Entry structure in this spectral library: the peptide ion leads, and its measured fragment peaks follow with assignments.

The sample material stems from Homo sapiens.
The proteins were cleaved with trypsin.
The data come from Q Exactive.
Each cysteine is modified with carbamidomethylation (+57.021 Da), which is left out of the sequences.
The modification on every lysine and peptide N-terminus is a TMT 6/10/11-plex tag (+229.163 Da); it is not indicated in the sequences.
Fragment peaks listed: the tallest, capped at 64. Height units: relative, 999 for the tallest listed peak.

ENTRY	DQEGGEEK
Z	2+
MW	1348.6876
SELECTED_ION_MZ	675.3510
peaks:
[156.122] 26
[173.149] 104
[173.155] 20
[175.118] 54
[175.156] 47
[186.153] 113
[187.070] 21 int EG
[188.159] 59
[230.170] 999 cleaved tag
[244.092] 28 int EGG
[245.168] 24
[248.179] 51
[273.212] 159
[303.222] 22
[313.244] 23
[331.216] 49
[345.197] 561 b1
[355.123] 26
[362.222] 71
[373.135] 21 int EGGE
[376.275] 295 y1
[445.260] 140 a2
[473.255] 252 b2
[474.331] 28
[487.307] 23 y2-H2O
[505.317] 198 y2
[546.316] 25
[574.302] 139 a3
[575.378] 28
[602.297] 250 b3
[616.348] 27 y3-H2O
[634.361] 47 y3
[659.319] 114 b4
[666.344] 42 precursor-H2O(2+)
[666.836] 31 precursor-NH3(2+)
[691.383] 61 y4
[716.336] 94 b5
[748.402] 263 y5
[817.385] 92 a6
[833.366] 20
[834.353] 35
[845.381] 182 b6
[859.433] 39 y6-H2O
[877.447] 109 y6
[946.427] 89 a7
[958.022] 23
[974.421] 143 b7
[987.495] 42 y7-H2O
[988.476] 118 y7-NH3
[991.448] 40
[992.431] 84
[1005.502] 123 y7
[1015.494] 22
[1041.457] 22
[1103.512] 24
[1120.530] 111
[1159.540] 24
[1175.545] 66
[1177.556] 102
[1192.564] 167
[1193.564] 201
[1194.576] 393
[1196.561] 27
[1275.808] 21
How sure: 0.99

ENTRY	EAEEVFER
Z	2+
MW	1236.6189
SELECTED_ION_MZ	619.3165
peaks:
[110.071] 253
[112.086] 91 immonium R-NH3
[115.086] 120
[116.070] 165
[120.081] 638 immonium F
[136.075] 203
[141.102] 56
[155.081] 49
[158.092] 212 y1-NH3
[173.092] 72 int AE-CO
[175.119] 955 y1
[175.156] 50
[176.159] 100
[188.159] 169
[201.087] 193 int AE
[210.025] 122
[221.103] 223
[230.065] 80
[230.170] 846 cleaved tag
[241.081] 65 int EE-H2O
[248.180] 77
[249.098] 362
[249.122] 110 int FE-CO
[259.093] 95 int EE
[269.124] 107
[276.166] 155
[277.118] 133 int FE
[287.135] 95 y2-NH3
[293.085] 60
[304.161] 63 y2
[312.177] 108
[321.080] 80
[330.129] 178 int AEE
[331.217] 256 a1
[345.197] 162
[359.212] 282 b1
[362.182] 91
[376.275] 456
[402.254] 54 a2
[430.249] 171 b2
[433.296] 75
[434.201] 95 y3-NH3
[444.301] 50
[451.230] 52 y3
[458.279] 109
[473.328] 71
[474.240] 72
[489.359] 70
[504.334] 54
[531.297] 99 a3
[550.297] 207 y4
[559.291] 459 b3
[587.323] 174
[660.340] 212 a4
[679.340] 116 y5
[688.333] 999 b4
[747.445] 58
[759.405] 107 a5
[787.402] 335 b5
[879.417] 245 y7
[1008.461] 72
[1062.475] 122
[1079.495] 182
[1080.495] 385
How sure: 0.99

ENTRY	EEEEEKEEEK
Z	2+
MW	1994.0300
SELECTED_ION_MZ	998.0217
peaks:
[120.247] 45
[134.343] 46
[157.132] 67
[158.135] 128
[159.132] 71
[161.339] 44
[175.119] 101
[175.156] 60
[176.159] 166
[188.159] 169
[205.707] 44
[224.854] 51
[226.082] 48
[230.170] 999 cleaved tag
[248.181] 52
[251.567] 51
[272.289] 44
[315.872] 42
[331.217] 201 a1
[359.212] 112 b1
[376.275] 267 y1
[415.176] 53
[460.260] 61 a2
[487.313] 58 y2-H2O
[488.255] 75 b2
[505.318] 81 y2
[539.338] 148
[547.923] 47
[576.276] 51
[589.303] 67 a3
[606.264] 79
[617.298] 133 b3
[634.362] 81 y3
[746.341] 134 b4
[763.403] 86 y4
[808.321] 60
[819.391] 67
[847.384] 70
[892.408] 78
[918.951] 63
[1120.657] 88 y5
[1361.688] 64 b7
[1534.210] 58
[1837.910] 309
How sure: 0.99